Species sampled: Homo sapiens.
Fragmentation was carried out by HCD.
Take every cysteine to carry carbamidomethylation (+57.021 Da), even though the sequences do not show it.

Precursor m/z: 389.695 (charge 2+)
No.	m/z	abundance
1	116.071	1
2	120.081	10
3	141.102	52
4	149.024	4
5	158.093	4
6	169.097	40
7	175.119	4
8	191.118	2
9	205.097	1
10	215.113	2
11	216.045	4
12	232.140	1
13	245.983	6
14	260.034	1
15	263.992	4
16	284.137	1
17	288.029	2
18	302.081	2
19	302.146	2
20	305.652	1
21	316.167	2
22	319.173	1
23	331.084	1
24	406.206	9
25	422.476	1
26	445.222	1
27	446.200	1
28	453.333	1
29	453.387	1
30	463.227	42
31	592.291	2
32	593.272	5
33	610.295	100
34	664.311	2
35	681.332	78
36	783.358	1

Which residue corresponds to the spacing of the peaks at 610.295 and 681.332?
Gap of 71.037 observed, consistent with residue mass 71.037 for alanine (A).

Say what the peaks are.
175.119 y1 | 232.140 y2 | 319.173 y3 | 406.206 y4 | 463.227 y5 | 610.295 y6 | 305.652 y6^2+ | 681.332 y7 | 169.097 b2 | 316.167 b3 | 158.093 y1-NH3 | 215.113 y2-NH3 | 302.146 y3-NH3 | 446.200 y5-NH3 | 592.291 y6-H2O | 593.272 y6-NH3 | 664.311 y7-NH3 | 141.102 a2 | 205.097 internal FG | 120.081 immonium F

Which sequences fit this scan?
PAFGSSGR (confidence 99%)

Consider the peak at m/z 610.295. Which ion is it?
The peak at m/z 610.295 is the ion y6, which here means the last 6 residues (FGSSGR), charge 1+.

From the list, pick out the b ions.
b2 and b3.

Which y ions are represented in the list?
y1, y2, y3, y4, y5, y6 and y7.

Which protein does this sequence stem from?
F-box only protein 4 (FBXO4, Q9UKT5), residues 316 to 323.